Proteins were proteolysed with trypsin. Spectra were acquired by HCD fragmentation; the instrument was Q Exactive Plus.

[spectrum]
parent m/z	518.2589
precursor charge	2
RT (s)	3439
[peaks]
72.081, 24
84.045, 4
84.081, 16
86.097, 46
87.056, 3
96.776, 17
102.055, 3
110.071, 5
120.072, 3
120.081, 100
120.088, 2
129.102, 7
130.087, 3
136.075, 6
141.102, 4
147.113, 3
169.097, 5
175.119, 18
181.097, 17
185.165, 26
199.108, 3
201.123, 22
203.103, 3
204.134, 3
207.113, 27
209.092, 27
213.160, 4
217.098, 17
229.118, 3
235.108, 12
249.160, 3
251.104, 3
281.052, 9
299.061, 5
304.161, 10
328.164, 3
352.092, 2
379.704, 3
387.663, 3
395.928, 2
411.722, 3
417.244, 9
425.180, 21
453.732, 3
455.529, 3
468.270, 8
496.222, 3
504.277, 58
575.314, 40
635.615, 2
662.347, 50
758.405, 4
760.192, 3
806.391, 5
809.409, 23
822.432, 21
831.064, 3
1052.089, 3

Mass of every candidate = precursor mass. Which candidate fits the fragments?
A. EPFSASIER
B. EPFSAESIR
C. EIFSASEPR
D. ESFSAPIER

It's A: EPFSASIER.

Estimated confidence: very strong
Assignments: 120.081 [imm F]; 504.277 [y4]; 662.347 [y6]; 86.097 [imm L/I]; 575.314 [y5]; 209.092 [b2-H2O]; 207.113 [int. FS-CO]; 809.409 [y7]; 201.123 [int. SI]; 175.119 [y1]; 217.098 [int. FS-H2O]; 235.108 [int. FS]; 304.161 [y2]; 417.244 [y3]; 84.045 [imm E-H2O]; 102.055 [a1]; 453.732 [y8++]; 199.108 [a2]